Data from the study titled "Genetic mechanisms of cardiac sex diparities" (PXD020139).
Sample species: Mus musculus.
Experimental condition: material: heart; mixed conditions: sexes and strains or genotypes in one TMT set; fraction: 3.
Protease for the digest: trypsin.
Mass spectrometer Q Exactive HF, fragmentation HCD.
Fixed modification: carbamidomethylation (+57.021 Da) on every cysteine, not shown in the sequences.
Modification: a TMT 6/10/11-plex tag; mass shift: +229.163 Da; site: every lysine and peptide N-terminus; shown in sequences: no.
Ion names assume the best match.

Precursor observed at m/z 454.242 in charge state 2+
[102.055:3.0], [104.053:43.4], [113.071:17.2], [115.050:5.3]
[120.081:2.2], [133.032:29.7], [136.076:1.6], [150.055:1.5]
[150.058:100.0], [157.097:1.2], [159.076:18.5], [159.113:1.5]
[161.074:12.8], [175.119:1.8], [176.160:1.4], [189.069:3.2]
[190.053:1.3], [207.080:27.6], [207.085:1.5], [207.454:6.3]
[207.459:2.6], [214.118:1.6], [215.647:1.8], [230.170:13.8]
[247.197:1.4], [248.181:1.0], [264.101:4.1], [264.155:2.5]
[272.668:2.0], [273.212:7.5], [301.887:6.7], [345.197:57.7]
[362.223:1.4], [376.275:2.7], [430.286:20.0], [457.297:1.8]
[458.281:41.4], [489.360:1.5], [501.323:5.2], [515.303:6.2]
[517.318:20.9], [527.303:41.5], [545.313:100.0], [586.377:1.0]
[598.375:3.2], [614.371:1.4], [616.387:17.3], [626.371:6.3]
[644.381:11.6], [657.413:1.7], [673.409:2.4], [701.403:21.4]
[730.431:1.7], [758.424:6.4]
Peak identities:
150.06	y1 +M
207.08	y2 +G
264.10	y3 +G
345.20	b1 +D
458.28	b2 +I
545.31	b3 +S
644.38	b4 +V
701.40	b5 +G
758.42	b6 +G
189.07	y2-H2O
527.30	b3-H2O
626.37	b4-H2O
430.29	a2
517.32	a3
616.39	a4
673.41	a5
730.43	a6
115.05	internal GG
157.10	internal VG
214.12	internal VGG
104.05	Imm-M
230.17	cleaved tag
Likeliest peptide: DISVGGM (almost certain)
Cleavages seen: 6 of 6; Measured neutral mass: 906.469 Da; Specificity: one end was not made by the enzyme; Order not fixed by the main ion series: none